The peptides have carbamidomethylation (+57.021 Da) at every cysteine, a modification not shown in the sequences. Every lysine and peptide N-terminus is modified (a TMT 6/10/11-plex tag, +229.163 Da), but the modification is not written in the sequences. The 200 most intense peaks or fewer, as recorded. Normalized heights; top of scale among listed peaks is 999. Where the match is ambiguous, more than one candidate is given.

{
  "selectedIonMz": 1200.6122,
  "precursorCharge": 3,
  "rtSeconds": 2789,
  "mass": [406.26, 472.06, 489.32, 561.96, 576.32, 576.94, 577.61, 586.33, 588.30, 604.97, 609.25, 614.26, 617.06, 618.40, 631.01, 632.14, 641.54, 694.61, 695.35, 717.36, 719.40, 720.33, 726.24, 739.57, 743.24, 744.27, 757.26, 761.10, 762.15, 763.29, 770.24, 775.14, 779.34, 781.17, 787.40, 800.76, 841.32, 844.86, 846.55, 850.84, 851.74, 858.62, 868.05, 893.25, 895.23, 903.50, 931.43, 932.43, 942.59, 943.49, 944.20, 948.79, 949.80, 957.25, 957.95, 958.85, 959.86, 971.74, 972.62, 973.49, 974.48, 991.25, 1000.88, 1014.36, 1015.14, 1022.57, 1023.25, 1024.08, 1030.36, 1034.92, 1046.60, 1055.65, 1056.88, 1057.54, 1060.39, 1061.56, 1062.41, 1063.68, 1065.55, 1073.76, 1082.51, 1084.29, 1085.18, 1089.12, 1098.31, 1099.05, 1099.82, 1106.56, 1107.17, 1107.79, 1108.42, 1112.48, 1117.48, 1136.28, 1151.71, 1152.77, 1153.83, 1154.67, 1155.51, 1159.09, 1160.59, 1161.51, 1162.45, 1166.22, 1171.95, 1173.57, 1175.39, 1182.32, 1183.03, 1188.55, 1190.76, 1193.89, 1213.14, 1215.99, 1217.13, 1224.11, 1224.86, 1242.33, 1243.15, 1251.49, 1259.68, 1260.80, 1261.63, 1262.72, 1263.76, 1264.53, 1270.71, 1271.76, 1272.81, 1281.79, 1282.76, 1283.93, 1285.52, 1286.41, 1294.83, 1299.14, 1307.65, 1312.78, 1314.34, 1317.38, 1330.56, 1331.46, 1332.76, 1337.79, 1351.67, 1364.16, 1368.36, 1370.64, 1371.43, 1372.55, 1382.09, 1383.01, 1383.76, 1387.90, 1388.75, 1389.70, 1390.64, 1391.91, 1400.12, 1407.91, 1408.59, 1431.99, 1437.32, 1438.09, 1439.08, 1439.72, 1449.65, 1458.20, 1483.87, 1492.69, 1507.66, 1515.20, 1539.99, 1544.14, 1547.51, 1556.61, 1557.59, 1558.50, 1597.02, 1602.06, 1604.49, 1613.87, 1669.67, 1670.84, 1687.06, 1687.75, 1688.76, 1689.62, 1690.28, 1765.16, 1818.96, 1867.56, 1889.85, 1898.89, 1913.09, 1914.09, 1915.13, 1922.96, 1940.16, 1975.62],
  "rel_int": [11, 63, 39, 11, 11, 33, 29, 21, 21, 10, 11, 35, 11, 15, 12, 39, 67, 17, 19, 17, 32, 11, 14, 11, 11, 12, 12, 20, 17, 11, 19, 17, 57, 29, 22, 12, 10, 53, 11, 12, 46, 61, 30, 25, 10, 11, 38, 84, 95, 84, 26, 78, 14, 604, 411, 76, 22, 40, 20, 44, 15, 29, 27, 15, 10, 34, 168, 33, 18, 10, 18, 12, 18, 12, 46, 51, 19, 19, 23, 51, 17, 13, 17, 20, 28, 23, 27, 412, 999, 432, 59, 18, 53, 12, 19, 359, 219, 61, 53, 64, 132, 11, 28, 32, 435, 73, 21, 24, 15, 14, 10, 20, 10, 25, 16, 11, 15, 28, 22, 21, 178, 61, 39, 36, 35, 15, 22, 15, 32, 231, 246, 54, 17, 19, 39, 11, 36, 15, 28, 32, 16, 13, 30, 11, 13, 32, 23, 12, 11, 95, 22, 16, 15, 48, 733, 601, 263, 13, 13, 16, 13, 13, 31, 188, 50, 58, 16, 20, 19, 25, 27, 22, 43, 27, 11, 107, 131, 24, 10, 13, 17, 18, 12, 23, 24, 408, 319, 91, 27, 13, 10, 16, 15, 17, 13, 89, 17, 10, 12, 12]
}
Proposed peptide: EEEGLAN[Deamidated]GSAAEPAMPNTYGVEPLPQEVLK
Confidence in the match: 98%
Mods: deamidation on N7; Formula: C152[13C]8H253N35[15N]2O54S; Precursor error: +0.8 ppm; Matched intensity: 39%; Bonds covered: 13 of 29; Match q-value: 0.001; Protein: DNA replication licensing factor MCM2 (MCM2, P49736); Position in protein: 692-721; Observed mass: 3598.815 Da; Order not shown by the fragments: E1-L5, G8-S9, P13-A14, P16-Y19, G20-V21, P23-L24, P25-V28, L29-K30
Peak assignments:
489.32: y2
787.40: b5
858.62: b6
942.59: y6
957.25: y15++
973.49: b7
974.48: b7 isotope
1022.57: y16++
1106.56: y18++
1117.48: b9
1152.77: y8
1153.83: y8 isotope
1242.33: y21++
1259.68: b11
1260.80: b11 isotope
1281.79: y9
1314.34: y23++
1388.75: b12
1389.70: b12 isotope
1438.09: y11
1439.08: y11 isotope
1687.75: b15
1688.76: b15 isotope

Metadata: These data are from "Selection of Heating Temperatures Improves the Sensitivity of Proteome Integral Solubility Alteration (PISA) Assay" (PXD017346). The sample derives from Homo sapiens. The enzyme used for digestion was trypsin. These are CID spectra acquired on Orbitrap Fusion. The fragment scans are low resolution (about ±0.5 m/z).